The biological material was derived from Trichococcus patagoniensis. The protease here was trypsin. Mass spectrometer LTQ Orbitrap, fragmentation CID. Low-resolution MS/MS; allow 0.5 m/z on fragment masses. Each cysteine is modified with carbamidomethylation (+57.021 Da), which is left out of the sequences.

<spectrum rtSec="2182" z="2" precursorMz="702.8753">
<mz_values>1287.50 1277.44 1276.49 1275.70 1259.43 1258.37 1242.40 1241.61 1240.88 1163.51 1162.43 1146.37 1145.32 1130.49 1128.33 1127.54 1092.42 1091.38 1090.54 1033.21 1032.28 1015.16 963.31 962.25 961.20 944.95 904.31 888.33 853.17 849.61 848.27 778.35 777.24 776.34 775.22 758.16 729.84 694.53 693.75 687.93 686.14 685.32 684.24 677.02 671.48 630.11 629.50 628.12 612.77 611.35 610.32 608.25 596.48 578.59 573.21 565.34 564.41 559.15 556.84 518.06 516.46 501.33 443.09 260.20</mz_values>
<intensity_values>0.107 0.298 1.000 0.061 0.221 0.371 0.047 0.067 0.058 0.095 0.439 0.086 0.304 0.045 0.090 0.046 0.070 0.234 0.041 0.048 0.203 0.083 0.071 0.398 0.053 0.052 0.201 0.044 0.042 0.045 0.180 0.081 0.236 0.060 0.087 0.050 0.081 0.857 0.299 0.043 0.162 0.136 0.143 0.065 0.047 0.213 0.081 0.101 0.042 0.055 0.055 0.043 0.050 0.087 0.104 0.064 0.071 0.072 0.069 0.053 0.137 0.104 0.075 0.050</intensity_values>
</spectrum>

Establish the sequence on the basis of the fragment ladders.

A precursor at m/z 702.8753 with charge 2+ means a neutral mass of 1403.736 Da.

y series, read from the C-terminus, starting from water plus a proton (19.018):
y? 501.33: +482.31 = a gap (residues unknown)
y? 630.11: +128.78 = E
y? 777.24: +147.13 = F
y? 848.27: +71.03 = A
y? 962.25: +113.98 = N
y? 1091.38: +129.13 = E
y? 1162.43: +71.05 = A
y? 1276.49: +114.06 = N
End of the y ladder to MH+: 128.25 = K/Q

Beginning at a proton (1.007), read the b ions from the N-terminus:
b? 443.09: +442.08 = a gap (residues unknown)
b? 628.12: +185.03 = a gap that fits A + N, or G + K/Q (order open)
b? 775.22: +147.10 = F
b? 904.31: +129.09 = E
b? 1032.28: +127.97 = K/Q
b? 1145.32: +113.04 = L/I
b? 1258.37: +113.05 = L/I
Whole peptide (MH+, less water) minus the last b ion: 128.36 = K/Q

The spectrum matches KNAENAFEQLLK, whose calculated mass is 1403.741 Da. The ladders do not distinguish L from I or K from Q.

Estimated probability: 99%
Peak assignments:
m/z 501.33: y4
m/z 630.11: y5
m/z 777.24: y6
m/z 848.27: y7
m/z 962.25: y8
m/z 1091.38: y9
m/z 1162.43: y10
m/z 1276.49: y11
m/z 443.09: b4
m/z 628.12: b6
m/z 775.22: b7
m/z 904.31: b8
m/z 1032.28: b9
m/z 1145.32: b10
m/z 1258.37: b11
m/z 758.16: b7-NH3
m/z 1128.33: b10-NH3
m/z 693.75: p-H2O^2
m/z 694.53: p-NH3^2
m/z 778.35: y6 M+1
m/z 963.31: y8 M+1
m/z 1033.21: b9 M+1
m/z 1092.42: y9 M+1
m/z 1146.37: b10 M+1
m/z 1163.51: y10 M+1
m/z 1277.44: y11 M+1